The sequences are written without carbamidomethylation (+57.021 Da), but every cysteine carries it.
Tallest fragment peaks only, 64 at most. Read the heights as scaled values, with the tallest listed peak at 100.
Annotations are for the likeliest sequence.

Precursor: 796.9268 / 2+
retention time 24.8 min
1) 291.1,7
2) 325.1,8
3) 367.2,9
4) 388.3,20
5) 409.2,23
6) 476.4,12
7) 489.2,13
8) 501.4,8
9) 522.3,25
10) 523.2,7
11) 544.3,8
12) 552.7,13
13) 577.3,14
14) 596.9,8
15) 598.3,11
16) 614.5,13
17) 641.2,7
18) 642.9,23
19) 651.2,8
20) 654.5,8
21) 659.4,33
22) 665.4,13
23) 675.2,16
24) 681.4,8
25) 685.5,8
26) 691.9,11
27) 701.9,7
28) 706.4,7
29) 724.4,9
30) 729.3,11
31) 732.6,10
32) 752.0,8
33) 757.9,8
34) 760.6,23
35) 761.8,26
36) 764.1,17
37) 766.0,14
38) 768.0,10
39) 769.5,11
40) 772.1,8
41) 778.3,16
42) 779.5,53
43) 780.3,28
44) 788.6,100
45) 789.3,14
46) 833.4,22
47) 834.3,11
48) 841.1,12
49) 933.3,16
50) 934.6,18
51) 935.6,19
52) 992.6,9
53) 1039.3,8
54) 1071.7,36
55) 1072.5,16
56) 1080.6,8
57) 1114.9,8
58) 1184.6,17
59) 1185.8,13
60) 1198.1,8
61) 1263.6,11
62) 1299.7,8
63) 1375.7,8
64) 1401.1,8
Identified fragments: y4 388.3 | y5 +T 489.2 | y9 833.4 | y10 +T 934.6 | y11 +H 1071.7 | y12 +I 1184.6 | y13 +D 1299.7 | b4 409.2 | b5 +I 522.3 | b6 +H 659.4 | b7 +T 760.6 | b14 1375.7 | b6-H2O 641.2 | b5 iso1 523.2 | y9 iso1 834.3 | y12 iso1 1185.8
Peptide candidates:
1. HGVDIHTGTSVTGIAK (0.99)
Mods: none; Monoisotopic mass: 1591.8318 Da; Precursor error: +4.5 ppm; Cleavages seen: 8 of 15; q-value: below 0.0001; Protein match: CoA-disulfide reductase (L860_12635, A0A9X5LRM2); Organism: Cutibacterium granulosum; Order not shown by the fragments: H1-V3, G8-V11, G13-I14, A15-K16

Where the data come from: Organism(s): Cutibacterium granulosum DSM 20700. The peptides come from proteins digested with trypsin. Instrument and fragmentation method: Orbitrap Fusion Lumos, CID. Expect fragment mass errors of up to 0.5 m/z.